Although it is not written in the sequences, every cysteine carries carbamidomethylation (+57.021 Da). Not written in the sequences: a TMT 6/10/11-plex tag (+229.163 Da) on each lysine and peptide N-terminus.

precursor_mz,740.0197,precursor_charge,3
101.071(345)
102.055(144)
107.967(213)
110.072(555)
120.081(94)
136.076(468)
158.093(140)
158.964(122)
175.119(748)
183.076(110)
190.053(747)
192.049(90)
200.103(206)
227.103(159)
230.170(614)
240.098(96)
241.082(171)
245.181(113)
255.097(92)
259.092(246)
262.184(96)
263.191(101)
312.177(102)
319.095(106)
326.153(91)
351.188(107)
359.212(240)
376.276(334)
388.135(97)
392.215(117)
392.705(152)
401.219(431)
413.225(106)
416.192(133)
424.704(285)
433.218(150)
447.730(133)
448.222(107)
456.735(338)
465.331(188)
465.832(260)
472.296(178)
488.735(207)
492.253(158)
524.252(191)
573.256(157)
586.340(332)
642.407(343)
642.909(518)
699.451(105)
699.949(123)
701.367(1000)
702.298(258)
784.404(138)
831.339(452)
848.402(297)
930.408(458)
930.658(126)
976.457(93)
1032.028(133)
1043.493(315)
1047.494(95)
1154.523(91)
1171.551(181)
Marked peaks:
* 175.119 = y1+
* 312.177 = y2+
* 413.225 = y3+
* 573.256 = y4+
* 702.298 = y5+
* 831.339 = y6+
* 930.408 = y7+
* 1043.493 = y8+
* 1171.551 = y9+
* 359.212 = b1+
* 472.296 = b2+
* 586.340 = b3+
* 701.367 = b4+
* 848.402 = b5+
* 976.457 = b6+
* 1047.494 = b7+
* 158.093 = y1-NH3+
* 1154.523 = y9-NH3+
* 784.404 = b5-CH4SO+
* 101.071 = Q immonium
* 102.055 = E immonium
* 110.072 = H immonium
* 230.170 = tag ion
Putative peptide: ELNDM[+15.9949]QAQLVEECTHR (confident)
PTMs: oxidation on M5; Elemental formula: C87[13C]4H149N26[15N]O33S2; Calculated mass: 2217.0357 Da; Precursor mass error: +0.7 ppm; Share of listed intensity explained: 47%; Bonds covered: 15 of 15; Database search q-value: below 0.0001; Observed mass: 2217.037 Da; Stretches of unproven order: none

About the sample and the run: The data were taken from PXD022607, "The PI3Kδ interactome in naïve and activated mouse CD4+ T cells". Derived from Mus musculus. The proteins had been digested by trypsin. Instrument used: Q Exactive Plus. Fragmentation used: HCD.